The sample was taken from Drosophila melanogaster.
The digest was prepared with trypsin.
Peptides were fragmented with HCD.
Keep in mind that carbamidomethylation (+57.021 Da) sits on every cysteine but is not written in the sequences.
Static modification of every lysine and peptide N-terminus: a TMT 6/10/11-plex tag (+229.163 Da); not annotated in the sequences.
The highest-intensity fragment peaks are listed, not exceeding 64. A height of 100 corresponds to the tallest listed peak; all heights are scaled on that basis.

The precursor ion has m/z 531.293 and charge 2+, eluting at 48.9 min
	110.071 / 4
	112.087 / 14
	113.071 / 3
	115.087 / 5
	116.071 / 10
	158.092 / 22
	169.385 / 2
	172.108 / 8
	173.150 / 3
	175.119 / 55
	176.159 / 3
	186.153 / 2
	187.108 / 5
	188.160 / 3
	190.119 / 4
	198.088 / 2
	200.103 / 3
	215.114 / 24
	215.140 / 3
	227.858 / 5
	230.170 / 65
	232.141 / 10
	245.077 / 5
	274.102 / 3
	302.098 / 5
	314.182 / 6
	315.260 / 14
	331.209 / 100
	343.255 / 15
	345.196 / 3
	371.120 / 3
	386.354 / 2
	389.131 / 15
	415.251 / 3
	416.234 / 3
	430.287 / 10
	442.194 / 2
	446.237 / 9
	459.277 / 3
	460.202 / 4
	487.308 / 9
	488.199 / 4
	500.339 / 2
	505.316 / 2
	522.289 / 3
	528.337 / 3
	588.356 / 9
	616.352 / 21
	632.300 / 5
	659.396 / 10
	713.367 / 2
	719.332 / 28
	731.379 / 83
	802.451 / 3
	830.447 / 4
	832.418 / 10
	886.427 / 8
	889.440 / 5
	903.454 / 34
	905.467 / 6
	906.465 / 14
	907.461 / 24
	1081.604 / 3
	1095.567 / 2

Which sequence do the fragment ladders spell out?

The precursor's neutral mass is 1060.571 Da, given m/z 531.293 and charge 2+.

The y ions, taken from the C-terminus, build up from water plus a proton (19.018):
y1 175.119: +156.101 = R
y2 232.141: +57.022 = G
y3 331.209: +99.068 = V
y4 446.237: +115.028 = D
y(n) 632.300: +186.063 = perhaps W, or A + D, or E + G (order unknown)
y(n) 719.332: +87.032 = S
The last y ion falls 342.25 short of MH+, which corresponds to L/I with the terminal +229.16

b series | from N-terminus | start H+ (1.007):
b1 343.255: +342.248 = L/I with the terminal +229.16
b2 430.287: +87.032 = S
b3 487.308: +57.021 = G
b4 616.352: +129.044 = E
b5 731.379: +115.027 = D
b6 830.447: +99.068 = V
From the last b ion to the whole peptide (MH+, less water): 213.12 = perhaps G + R, or N + V (order unknown)

Peptide matched to the spectrum: ISGEDVGR, computed mass 1060.572 Da. Note that the steps do not separate L from I.

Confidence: high, 99%
Explained peaks:
112.087: imm. R-NH3
158.092: y1-NH3
175.119: y1
215.114: y2-NH3
230.170: tag ion
232.141: y2
245.077: internal-ED
274.102: internal-SGE
302.098: internal-GED
314.182: y3-NH3
315.260: a1
331.209: y3
343.255: b1
389.131: internal-SGED
430.287: b2
446.237: y4
487.308: b3
522.289: parent-H2O++
588.356: a4
616.352: b4
632.300: y6
713.367: b5-H2O
719.332: y7
731.379: b5
802.451: a6
830.447: b6